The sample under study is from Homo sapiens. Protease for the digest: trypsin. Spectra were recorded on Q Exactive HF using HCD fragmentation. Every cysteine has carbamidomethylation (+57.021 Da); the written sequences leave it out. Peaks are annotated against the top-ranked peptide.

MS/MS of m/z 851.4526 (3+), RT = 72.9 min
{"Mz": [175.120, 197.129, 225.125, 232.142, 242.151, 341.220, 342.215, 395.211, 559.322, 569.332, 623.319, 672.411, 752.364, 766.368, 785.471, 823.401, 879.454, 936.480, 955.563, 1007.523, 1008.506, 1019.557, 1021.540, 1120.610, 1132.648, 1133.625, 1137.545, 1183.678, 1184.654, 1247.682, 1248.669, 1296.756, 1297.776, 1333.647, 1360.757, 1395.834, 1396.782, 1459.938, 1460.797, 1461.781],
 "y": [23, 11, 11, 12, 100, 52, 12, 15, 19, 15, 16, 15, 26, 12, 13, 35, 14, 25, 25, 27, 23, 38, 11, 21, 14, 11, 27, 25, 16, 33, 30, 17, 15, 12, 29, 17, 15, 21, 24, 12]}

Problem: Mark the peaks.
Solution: 175.120 (y1), 232.142 (y2), 395.211 (y3), 623.319 (y4), 752.364 (y5), 766.368 (b7), 823.401 (y6), 879.454 (b8), 936.480 (y7), 1007.523 (y8), 1008.506 (b9), 1120.610 (y9), 1137.545 (b10)

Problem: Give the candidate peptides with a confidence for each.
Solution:
1) DPDEPVLLEEPVVLALAEK(succ)YGR	0.90

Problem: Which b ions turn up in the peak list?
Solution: b7, b8, b9 and b10.

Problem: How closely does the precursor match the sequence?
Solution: The error is +11.8 ppm, given a calculated m/z of 851.4425.

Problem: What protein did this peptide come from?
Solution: Aldo-keto reductase family 1 member A1 (AKR1A1, P14550), residues 222 to 243.